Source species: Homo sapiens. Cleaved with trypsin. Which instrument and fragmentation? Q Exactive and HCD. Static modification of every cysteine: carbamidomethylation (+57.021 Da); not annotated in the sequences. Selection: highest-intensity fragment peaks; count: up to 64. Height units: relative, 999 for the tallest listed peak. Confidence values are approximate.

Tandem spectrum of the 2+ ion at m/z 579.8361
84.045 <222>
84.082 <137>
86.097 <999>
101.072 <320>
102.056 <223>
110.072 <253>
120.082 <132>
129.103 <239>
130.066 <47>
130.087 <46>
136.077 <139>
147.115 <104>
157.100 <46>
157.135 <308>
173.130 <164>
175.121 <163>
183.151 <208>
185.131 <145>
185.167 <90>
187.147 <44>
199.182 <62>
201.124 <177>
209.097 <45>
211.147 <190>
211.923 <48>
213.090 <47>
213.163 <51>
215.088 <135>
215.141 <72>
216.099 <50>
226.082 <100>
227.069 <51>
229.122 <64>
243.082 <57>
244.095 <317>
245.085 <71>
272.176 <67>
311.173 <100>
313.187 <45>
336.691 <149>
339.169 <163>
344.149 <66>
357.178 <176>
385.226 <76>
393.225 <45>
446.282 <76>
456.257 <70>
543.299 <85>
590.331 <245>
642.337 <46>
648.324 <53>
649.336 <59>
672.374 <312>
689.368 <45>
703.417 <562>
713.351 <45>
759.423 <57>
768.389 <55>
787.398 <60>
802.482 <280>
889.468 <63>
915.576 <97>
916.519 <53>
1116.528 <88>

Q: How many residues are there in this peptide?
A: A total of 10 residues.

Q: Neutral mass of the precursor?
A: Multiplying (m/z − 1.00728) by 2 gives a neutral mass of 1157.658 Da.

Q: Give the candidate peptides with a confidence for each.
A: ENLVLSTNLR (0.99)

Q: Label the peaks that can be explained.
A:
84.045,E-H2O immonium
86.097,L/I immonium
102.056,a1
173.130,LS-CO internal
175.121,y1
185.167,LV-CO internal
201.124,LS internal
213.163,LV internal
216.099,a2
226.082,b2-H2O
227.069,b2-NH3
244.095,b2
339.169,b3-H2O
357.178,b3
385.226,y3-NH3
393.225,y7-NH3++
456.257,b4
590.331,y5
703.417,y6
802.482,y7
915.576,y8